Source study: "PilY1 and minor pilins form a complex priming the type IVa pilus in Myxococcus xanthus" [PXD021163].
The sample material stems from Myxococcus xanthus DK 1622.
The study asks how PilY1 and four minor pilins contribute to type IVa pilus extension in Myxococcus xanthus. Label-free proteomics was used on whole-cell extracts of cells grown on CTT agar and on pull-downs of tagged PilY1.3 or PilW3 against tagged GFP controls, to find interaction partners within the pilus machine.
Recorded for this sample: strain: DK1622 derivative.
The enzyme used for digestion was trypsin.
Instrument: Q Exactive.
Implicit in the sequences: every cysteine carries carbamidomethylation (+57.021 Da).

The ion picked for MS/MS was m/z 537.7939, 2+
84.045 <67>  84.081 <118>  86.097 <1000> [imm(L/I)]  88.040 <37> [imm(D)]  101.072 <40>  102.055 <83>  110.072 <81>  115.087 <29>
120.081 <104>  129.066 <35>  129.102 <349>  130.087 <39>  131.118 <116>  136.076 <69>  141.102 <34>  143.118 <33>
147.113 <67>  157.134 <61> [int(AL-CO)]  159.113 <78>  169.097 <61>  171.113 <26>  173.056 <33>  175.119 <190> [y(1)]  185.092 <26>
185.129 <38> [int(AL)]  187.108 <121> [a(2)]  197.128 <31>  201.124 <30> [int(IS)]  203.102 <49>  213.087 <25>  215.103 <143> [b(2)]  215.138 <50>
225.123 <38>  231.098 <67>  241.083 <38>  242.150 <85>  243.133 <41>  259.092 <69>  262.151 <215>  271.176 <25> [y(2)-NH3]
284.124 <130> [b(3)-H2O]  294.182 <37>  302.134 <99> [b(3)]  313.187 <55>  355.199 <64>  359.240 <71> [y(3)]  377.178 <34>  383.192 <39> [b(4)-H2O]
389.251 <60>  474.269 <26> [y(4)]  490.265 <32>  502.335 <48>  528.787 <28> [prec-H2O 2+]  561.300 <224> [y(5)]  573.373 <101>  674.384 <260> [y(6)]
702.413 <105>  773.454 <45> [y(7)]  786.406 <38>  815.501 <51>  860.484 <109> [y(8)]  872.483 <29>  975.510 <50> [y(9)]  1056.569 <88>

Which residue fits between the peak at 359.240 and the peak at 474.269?
The spacing comes out at 115.029. That corresponds to aspartate (D), residue mass 115.027.

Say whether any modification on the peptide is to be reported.
No, there is none to report.

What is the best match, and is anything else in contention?
VDSVISDALR (confidence 99%)
Probably mixed in: EEIEAITLR [z=2] - b(2) 259.092, y(3) 389.251, y(4) 502.335, y(5) 573.373, y(6) 702.413, y(7) 815.501